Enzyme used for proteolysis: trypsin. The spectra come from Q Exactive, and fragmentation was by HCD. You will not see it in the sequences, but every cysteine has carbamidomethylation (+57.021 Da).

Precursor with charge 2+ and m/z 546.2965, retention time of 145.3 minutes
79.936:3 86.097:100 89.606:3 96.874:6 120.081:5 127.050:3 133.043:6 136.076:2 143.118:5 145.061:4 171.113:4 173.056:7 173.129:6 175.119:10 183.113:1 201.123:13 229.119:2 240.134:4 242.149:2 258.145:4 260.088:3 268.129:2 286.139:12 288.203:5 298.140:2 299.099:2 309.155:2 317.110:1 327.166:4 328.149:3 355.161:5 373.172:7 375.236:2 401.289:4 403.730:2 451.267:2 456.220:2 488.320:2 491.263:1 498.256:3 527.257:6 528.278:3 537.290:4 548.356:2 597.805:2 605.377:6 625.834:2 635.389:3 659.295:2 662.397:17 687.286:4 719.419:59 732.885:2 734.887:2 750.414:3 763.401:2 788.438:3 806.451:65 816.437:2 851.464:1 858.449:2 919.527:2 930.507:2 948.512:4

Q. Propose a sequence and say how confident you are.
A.
1. GDLSGGGFLIR, 0.99

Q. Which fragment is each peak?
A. 86.097 imm. L/I | 120.081 imm. F | 145.061 a(2) | 173.056 b(2) | 173.129 int. LS-28 | 175.119 y(1) | 183.113 int. LS-18 | 201.123 int. LS | 229.119 int. DL | 258.145 a(3) | 268.129 b(3)-18 | 286.139 b(3) | 288.203 y(2) | 355.161 b(4)-18 | 373.172 b(4) | 401.289 y(3) | 403.730 y(8)^2 | 451.267 y(9)-18^2 | 537.290 precursor-18^2 | 548.356 y(4) | 605.377 y(5) | 662.397 y(6) | 719.419 y(7) | 788.438 y(8)-18 | 806.451 y(8) | 919.527 y(9)